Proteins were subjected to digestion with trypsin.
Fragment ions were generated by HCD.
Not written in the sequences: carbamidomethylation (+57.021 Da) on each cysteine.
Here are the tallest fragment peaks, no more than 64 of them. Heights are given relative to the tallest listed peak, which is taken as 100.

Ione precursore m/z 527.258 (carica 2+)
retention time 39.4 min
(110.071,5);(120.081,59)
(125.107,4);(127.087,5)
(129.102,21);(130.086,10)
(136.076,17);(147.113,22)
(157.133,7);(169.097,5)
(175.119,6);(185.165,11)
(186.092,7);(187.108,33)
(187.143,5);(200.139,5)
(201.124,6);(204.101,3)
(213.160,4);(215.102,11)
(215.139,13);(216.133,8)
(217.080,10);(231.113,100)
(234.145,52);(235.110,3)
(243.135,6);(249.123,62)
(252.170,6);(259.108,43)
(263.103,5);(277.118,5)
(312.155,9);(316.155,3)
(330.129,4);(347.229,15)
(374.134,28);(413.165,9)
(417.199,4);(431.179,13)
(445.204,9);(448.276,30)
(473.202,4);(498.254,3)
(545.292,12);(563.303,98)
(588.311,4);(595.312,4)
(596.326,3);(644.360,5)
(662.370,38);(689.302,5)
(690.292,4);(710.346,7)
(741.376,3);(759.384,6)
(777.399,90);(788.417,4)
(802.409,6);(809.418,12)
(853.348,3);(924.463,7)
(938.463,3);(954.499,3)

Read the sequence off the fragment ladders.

For the precursor at m/z 527.258 in charge state 2+, the neutral mass is 1052.501 Da.

y series (read from the C-terminus; start 19.018, water plus a proton):
y1 147.113: +128.095 = K
y2 234.145: +87.032 = S
y3 347.229: +113.084 = L/I
y4 448.276: +101.047 = T
y5 563.303: +115.027 = D
y6 662.370: +99.067 = V
y7 777.399: +115.029 = D
y8 924.463: +147.064 = F
End of the y ladder to MH+: 129.05 = E

EFDVDTLSK, calculated mass 1052.503 Da, is the peptide that was matched. The steps do not tell L from I, so the letters chosen there are not shown by the ladders.

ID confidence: very high
Peaks accounted for: 120.081 (F immonium) | 129.102 (y1-H2O) | 130.086 (y1-NH3) | 147.113 (y1) | 187.108 (int. DV-CO) | 187.143 (int. TL-CO) | 201.124 (int. LS) | 215.102 (int. DV) | 215.139 (int. TL) | 216.133 (y2-H2O) | 217.080 (int. DT) | 234.145 (y2) | 235.110 (int. FD-CO) | 249.123 (a2) | 259.108 (b2-H2O) | 263.103 (int. FD) | 277.118 (b2) | 330.129 (int. DVD) | 347.229 (y3) | 374.134 (b3-H2O) | 417.199 (int. DTLS) | 431.179 (int. DVDT) | 448.276 (y4) | 473.202 (b4-H2O) | 545.292 (y5-H2O) | 563.303 (y5) | 644.360 (y6-H2O) | 662.370 (y6) | 759.384 (y7-H2O) | 777.399 (y7) | 924.463 (y8)